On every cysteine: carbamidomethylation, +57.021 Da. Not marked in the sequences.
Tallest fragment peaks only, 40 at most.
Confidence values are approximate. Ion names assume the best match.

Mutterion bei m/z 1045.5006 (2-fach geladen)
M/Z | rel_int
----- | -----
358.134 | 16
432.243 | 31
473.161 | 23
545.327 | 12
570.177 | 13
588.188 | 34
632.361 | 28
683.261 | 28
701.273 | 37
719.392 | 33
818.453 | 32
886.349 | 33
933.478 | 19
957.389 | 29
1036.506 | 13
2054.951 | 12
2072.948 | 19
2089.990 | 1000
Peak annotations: b4+ 358.13, y4+ 432.24, b5+ 473.16, y5+ 545.33, b6-H2O+ 570.18, b6+ 588.19, y6+ 632.36, b7-H2O+ 683.26, b7+ 701.27, y7+ 719.39, y8+ 818.45, b9+ 886.35, y9+ 933.48, b10+ 957.39, precursor+ 2089.99
Rank 1: AGDNDDLGQASLDVSSLEVGK (confidence 99%)
Theoretical neutral mass: 2088.9811 Da | Precursor error: +2.6 ppm | Explained intensity: 97% | Backbone bonds with an ion: 12 of 20 | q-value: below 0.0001 | Precursor neutral mass: 2088.987 Da | Order not shown by the fragments: A1-N4, G8-Q9, S11-L12, E18-K21

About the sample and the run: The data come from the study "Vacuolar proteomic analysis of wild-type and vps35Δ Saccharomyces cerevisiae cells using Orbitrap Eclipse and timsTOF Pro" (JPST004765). The sample analysed here came from Saccharomyces cerevisiae. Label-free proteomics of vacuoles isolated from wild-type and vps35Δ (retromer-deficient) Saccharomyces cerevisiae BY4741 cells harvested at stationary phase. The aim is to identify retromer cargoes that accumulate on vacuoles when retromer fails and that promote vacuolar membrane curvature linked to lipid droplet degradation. Conditions of this sample: strain: BY4741; material: isolated vacuoles; genotype: wild type; time: stationary phase. Peptides were generated by digestion with trypsin.